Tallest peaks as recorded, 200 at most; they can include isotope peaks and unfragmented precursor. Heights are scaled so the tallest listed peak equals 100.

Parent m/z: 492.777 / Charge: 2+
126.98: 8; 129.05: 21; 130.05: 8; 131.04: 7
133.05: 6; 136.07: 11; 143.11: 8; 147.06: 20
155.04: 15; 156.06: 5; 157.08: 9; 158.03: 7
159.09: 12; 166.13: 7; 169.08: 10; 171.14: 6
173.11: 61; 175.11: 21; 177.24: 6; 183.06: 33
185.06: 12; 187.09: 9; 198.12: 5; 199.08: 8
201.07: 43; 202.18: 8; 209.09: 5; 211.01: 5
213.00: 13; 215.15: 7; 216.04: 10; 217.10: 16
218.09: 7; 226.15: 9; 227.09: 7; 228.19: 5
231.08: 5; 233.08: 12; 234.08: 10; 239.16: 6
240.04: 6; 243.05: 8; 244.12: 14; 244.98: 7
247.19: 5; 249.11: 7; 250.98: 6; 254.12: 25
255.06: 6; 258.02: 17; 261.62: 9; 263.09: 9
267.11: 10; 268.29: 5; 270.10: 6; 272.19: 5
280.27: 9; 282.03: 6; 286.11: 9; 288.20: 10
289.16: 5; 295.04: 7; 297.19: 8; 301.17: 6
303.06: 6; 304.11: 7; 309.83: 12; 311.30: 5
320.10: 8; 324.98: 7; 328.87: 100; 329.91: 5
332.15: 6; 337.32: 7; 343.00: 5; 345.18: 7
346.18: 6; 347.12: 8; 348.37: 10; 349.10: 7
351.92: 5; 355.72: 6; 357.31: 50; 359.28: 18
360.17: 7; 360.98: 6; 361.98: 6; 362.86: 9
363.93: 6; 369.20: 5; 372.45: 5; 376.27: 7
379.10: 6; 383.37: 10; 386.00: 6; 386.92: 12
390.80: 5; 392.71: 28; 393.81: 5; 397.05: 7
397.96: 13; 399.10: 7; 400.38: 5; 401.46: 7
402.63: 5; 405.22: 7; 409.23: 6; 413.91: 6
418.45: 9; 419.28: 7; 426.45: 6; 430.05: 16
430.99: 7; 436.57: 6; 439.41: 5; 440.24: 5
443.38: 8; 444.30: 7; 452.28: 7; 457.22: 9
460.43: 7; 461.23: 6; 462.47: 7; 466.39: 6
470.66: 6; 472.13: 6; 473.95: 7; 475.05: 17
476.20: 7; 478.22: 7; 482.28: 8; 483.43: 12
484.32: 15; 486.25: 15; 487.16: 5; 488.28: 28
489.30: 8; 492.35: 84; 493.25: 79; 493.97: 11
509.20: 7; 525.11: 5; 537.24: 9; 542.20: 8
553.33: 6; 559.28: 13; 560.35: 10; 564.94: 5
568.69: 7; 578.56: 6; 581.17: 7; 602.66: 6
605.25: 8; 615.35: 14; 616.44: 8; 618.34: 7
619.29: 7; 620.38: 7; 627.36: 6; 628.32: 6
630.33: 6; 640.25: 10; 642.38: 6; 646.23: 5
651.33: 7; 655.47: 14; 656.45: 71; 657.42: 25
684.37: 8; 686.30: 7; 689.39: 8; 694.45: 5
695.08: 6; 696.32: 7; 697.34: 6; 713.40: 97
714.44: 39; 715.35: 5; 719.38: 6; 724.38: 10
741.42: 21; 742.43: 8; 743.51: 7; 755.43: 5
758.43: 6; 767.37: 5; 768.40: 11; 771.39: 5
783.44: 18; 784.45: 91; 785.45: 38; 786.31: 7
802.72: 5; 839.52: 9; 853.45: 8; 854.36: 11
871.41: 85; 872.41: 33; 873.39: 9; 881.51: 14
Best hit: LSAGPAEALR, 0.99
Molecular formula: C42H73N13O14
Monoisotopic mass: 983.5400 Da
Cleavages seen: 9 of 9
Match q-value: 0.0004
Residues the ladder does not order: none
Annotation: [(157.08, "y1-H2O"), (173.11, "a2"), (175.11, "y1"), (183.06, "b2-H2O"), (201.07, "b2"), (244.12, "a3"), (254.12, "b3-H2O"), (272.19, "b3"), (280.27, "y5 2+"), (288.20, "y2"), (301.17, "a4"), (328.87, "y6 2+"), (357.31, "y7 2+"), (359.28, "y3"), (392.71, "y8 2+"), (488.28, "y4"), (489.30, "y4 isotope"), (559.28, "y5"), (656.45, "y6"), (657.42, "y6 isotope"), (713.40, "y7"), (714.44, "y7 isotope"), (784.45, "y8"), (785.45, "y8 isotope"), (853.45, "y9-H2O"), (871.41, "y9"), (872.41, "y9 isotope")]

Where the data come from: Proteins were proteolysed with trypsin. The fragmentation method was HCD, and the measurements were made on Orbitrap Fusion. MS2 resolution: low (0.5 m/z tolerance).